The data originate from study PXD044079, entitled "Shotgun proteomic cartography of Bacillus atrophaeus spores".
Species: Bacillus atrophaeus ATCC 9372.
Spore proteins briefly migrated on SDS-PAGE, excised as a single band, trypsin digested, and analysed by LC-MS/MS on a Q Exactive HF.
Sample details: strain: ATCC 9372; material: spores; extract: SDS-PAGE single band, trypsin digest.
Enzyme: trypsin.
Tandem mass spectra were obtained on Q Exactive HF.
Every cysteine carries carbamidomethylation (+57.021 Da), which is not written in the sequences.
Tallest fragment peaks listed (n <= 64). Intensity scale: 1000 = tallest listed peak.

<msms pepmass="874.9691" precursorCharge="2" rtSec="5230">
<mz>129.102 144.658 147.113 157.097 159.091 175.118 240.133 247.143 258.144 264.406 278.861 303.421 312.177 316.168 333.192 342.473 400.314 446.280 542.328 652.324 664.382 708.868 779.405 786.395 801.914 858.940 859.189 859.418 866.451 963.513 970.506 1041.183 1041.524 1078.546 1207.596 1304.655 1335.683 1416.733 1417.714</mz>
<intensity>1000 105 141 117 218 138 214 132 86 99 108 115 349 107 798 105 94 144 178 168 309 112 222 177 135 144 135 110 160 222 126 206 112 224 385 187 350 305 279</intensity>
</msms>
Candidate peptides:
#1 VGEKKEDALDFALWK | 99%
Mods: none
Mass error: +5.2 ppm
Explained intensity: 68%
Bond coverage: 10 of 14
Neutral mass: 1747.924 Da
Fragment ions: 129.102 (a2), 147.113 (y1), 157.097 (b2), 159.091 (immonium W), 258.144 (a3), 316.168 (y2-NH3), 333.192 (y2), 446.280 (y3), 542.328 (b5), 652.324 (b12++), 664.382 (y5), 708.868 (b13++), 779.405 (y6), 786.395 (b7), 801.914 (b14++), 866.451 (precursor-NH3++), 963.513 (y8), 970.506 (b9), 1078.546 (y9), 1207.596 (y10), 1335.683 (y11), 1416.733 (b13)